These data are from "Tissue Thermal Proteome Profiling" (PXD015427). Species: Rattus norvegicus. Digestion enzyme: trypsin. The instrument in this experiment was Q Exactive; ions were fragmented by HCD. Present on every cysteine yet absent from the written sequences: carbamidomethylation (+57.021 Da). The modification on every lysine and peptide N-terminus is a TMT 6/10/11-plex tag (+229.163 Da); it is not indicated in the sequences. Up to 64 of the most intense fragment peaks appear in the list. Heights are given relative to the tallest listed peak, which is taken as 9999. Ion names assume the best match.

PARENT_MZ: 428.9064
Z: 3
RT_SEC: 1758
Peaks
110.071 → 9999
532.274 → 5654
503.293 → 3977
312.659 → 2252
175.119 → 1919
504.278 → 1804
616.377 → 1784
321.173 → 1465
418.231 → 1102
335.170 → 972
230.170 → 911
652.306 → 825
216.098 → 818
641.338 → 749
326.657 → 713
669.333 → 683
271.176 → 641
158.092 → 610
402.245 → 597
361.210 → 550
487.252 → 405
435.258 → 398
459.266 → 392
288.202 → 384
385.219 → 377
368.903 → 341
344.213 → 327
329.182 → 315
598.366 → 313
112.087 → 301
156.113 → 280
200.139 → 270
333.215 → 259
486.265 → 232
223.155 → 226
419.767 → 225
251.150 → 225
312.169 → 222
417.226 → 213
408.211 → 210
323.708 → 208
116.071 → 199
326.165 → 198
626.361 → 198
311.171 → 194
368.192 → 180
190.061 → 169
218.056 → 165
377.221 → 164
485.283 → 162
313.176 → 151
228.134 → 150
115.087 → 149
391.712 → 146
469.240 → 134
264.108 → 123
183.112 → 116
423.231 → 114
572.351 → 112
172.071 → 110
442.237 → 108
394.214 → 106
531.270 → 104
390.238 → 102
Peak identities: 110.07 -> imm(H); 112.09 -> imm(R-NH3); 158.09 -> y1-NH3; 172.07 -> int(GN); 175.12 -> y1; 200.14 -> int(NL-CO); 216.10 -> int(TN); 223.16 -> int(HL-CO); 228.13 -> int(NL); 230.17 -> intact tag; 251.15 -> int(HL); 271.18 -> y2-NH3; 288.20 -> y2; 311.17 -> int(LTN-H2O); 326.17 -> b4-H2O++; 326.66 -> b4-NH3++; 329.18 -> int(LTN); 333.22 -> a1; 335.17 -> b4++; 361.21 -> b1; 377.22 -> y6++; 385.22 -> y3-NH3; 390.24 -> a2; 391.71 -> b5++; 402.25 -> y3; 418.23 -> b2; 423.23 -> precursor-NH3+++; 442.24 -> b6++; 485.28 -> y4-H2O; 486.27 -> y4-NH3; 503.29 -> y4; 504.28 -> a3; 532.27 -> b3; 598.37 -> y5-H2O; 616.38 -> y5; 641.34 -> a4; 652.31 -> b4-NH3; 669.33 -> b4
Call: MGNHLTNLR
Confidence in the match: very strong, 99%
PTMs: only the fixed ones | Molecular formula: C51[13C]4H94N17[15N]O15S | Calculated monoisotopic mass: 1283.6971 Da | Error: +0.2 ppm | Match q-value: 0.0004 | Measured neutral mass: 1283.697 Da